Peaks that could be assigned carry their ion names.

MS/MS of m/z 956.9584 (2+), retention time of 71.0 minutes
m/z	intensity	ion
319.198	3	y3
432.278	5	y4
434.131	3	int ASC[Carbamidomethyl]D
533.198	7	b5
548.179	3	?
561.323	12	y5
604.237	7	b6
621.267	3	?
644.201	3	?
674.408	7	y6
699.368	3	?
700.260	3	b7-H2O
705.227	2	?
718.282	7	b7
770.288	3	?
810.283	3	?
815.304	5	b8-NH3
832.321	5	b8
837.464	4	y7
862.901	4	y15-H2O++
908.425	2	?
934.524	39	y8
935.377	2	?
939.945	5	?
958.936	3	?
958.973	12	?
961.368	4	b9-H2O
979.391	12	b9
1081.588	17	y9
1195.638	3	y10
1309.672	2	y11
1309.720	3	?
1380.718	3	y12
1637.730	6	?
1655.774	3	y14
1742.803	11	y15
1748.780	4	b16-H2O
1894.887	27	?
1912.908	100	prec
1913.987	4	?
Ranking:
* VASC[Carbamidomethyl]DANNFPYLELTAK [99%]
Intensity explained: 77%
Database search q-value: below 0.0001

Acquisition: Peptides were generated by digestion with trypsin. Data were collected on timsTOF Pro.